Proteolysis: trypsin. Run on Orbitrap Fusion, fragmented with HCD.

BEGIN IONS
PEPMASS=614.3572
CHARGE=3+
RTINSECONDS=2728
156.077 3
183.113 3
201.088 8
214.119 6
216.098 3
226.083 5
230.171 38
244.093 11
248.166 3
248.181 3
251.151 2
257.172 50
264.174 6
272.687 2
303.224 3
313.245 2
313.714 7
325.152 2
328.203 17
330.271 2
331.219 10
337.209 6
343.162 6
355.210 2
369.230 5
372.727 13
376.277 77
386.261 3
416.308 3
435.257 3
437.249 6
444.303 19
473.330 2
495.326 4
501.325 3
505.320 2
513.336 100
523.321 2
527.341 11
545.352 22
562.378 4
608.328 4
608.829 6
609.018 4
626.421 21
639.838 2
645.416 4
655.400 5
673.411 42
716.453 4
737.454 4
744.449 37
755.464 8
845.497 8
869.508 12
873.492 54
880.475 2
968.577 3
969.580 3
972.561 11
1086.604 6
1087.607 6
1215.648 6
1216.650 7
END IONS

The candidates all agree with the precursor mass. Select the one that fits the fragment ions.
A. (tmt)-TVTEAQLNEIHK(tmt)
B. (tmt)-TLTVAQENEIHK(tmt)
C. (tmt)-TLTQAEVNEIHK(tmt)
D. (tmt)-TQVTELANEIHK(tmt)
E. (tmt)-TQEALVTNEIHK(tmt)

C, (tmt)-TLTQAEVNEIHK(tmt).

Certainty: 0.99
Ions assigned: 201.09 (internal AE); 214.12 (internal VN); 216.10 (internal NE-CO); 226.08 (internal NE-H2O); 230.17 (cleaved tag); 244.09 (internal NE); 251.15 (internal IH); 257.17 (y2++); 303.22 (a1); 313.71 (y3++); 325.15 (internal EVN-H2O); 331.22 (b1); 343.16 (internal EVN); 369.23 (y4-H2O++); 376.28 (y1); 416.31 (a2); 435.26 (y5++); 444.30 (b2); 495.33 (y2-H2O); 513.34 (y2); 527.34 (b3-H2O); 545.35 (b3); 626.42 (y3); 645.42 (a4); 655.40 (b4-H2O); 673.41 (b4); 716.45 (a5); 737.45 (y4-H2O); 744.45 (b5); 755.46 (y4); 845.50 (a6); 869.51 (y5); 873.49 (b6); 968.58 (y6); 969.58 (y6 M+1); 972.56 (b7); 1086.60 (b8); 1087.61 (b8 M+1); 1215.65 (b9); 1216.65 (b9 M+1)